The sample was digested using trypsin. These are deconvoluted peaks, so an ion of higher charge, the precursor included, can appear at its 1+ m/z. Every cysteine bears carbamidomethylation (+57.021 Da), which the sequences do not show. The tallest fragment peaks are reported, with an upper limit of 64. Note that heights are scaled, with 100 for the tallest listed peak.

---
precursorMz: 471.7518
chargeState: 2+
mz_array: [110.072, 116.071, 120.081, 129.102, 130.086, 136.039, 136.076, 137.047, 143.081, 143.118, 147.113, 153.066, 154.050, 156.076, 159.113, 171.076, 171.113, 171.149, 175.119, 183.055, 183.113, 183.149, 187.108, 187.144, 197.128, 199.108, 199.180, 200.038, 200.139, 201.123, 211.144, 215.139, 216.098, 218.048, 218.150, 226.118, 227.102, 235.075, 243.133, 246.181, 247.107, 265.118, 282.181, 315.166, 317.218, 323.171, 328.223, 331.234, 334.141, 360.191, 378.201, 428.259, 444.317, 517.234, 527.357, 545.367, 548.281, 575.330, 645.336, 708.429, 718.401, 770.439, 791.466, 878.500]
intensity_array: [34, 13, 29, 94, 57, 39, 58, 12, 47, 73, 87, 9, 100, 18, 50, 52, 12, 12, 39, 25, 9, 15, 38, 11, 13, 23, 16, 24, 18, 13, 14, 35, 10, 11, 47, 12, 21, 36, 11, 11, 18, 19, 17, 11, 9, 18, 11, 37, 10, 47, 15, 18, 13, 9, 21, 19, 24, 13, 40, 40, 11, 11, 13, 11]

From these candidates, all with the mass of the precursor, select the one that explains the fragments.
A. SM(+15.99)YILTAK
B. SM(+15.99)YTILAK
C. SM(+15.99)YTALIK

B
Compare the matched b and y ions: 5 for A, 7 for B and 5 for C.

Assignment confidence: confident, 99%
Peaks accounted for: {"147.113": "y1", "218.150": "y2", "331.234": "y3", "444.317": "y4", "545.367": "y5", "708.429": "y6", "235.075": "b2", "129.102": "y1-H2O", "130.086": "y1-NH3", "200.139": "y2-H2O", "201.123": "y2-NH3", "527.357": "y5-H2O", "791.466": "y7-CH4SO", "171.076": "b2-CH4SO", "334.141": "b3-CH4SO", "328.223": "int TIL", "360.191": "int YTI-H2O", "378.201": "int YTI", "136.076": "imm(Y)"}